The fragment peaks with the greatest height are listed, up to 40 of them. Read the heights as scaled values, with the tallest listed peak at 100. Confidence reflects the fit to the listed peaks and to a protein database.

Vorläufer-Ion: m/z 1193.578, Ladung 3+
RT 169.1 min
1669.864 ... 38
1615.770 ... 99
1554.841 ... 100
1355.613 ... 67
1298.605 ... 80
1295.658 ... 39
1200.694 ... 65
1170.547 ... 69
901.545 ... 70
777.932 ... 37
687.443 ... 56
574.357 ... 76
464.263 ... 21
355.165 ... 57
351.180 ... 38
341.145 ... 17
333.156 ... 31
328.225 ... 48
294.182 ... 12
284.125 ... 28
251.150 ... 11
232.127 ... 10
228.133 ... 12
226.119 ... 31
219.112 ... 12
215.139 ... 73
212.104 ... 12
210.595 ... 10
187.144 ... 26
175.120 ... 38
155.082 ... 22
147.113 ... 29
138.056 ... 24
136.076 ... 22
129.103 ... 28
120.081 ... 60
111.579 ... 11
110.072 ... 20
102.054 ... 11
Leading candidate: GPLREDAQSSEQGPGEAAEDPQEWLDVLGSGLLK - probable, 90%
Calculated monoisotopic mass: 3577.7172 Da; Bond coverage: 12 of 33; Measured neutral mass: 3577.712 Da; Residues whose order the peaks leave open: G1-P2, L3-E11, P14-E19, P21-E23, W24-L25, D26-V27, G29-G31
Peaks accounted for: 102.05 -> immonium E, 129.10 -> y1-H2O+, 147.11 -> y1+, 155.08 -> b2+, 187.14 -> y3++, 212.10 -> internal GPG, 226.12 -> internal PQ, 284.13 -> internal PGE, 341.15 -> internal DPQ, 574.36 -> y6+, 687.44 -> y7+, 777.93 -> y14++, 901.55 -> y9+, 1170.55 -> b11+, 1200.69 -> y11+, 1298.61 -> b12+, 1355.61 -> b13+, 1554.84 -> y14+, 1669.86 -> y15+

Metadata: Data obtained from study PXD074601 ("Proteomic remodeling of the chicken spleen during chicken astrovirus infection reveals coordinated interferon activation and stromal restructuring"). The sample was sourced from Gallus gallus. Sample conditions: strain: specific-pathogen-free White Leghorn; material: spleen; time: 4 days post-infection. The digestion used trypsin. Note that the instrument was Q Exactive.